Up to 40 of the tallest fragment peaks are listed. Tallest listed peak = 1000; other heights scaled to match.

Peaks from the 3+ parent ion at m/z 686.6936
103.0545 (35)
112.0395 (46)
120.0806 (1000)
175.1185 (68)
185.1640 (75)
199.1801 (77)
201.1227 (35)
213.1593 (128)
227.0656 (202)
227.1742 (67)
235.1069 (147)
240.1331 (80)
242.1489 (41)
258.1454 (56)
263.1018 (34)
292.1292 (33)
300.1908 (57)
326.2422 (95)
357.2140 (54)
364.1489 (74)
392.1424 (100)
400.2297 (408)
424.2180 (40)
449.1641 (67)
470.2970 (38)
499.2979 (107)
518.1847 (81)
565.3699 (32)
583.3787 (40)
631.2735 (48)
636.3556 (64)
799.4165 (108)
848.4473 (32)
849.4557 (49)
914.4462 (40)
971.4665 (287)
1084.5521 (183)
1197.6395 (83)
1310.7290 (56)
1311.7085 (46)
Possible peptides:
1. (+42.01)-SDFGSLVLLIGDYHVPQR - secure, 99%
Modifications: acetylation on the N-terminus | Molecular formula: C94H144N24O28 | Precursor error: +0.4 ppm | Explained intensity: 91% | Source protein: Vacuolar protein sorting-associated protein 29 (PCOR1329_LOCUS26210, A0ABN9S4X0) | Residues: 2-19 | Precursor neutral mass: 2057.059 Da
Peak annotations:
ion	m/z
imm. F	120.0806
y1	175.1185
internal LV-CO	185.1640
internal LL-CO	199.1801
internal SL	201.1227
internal LV	213.1593
b2-H2O	227.0656
internal LL	227.1742
internal DF-CO	235.1069
internal GSL-H2O	240.1331
internal GSL	258.1454
internal DF	263.1018
internal FGS	292.1292
internal SLV	300.1908
internal LVL	326.2422
internal GSLV	357.2140
a3	364.1489
b3	392.1424
y3	400.2297
b4	449.1641
y4	499.2979
b5-H2O	518.1847
b6-H2O	631.2735
y5	636.3556
y6	799.4165
y7	914.4462
y8	971.4665
y9	1084.5521
y10	1197.6395
y11	1310.7290

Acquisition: Species of origin: Prorocentrum donghaiense. Sample conditions: material: cells (field phytoplankton); setting: coastal sea, dinoflagellate bloom area; extract: tryptic peptides, high-pH reversed-phase fraction. Digestion protease: trypsin. MS/MS on Q Exactive HF, fragmentation by HCD.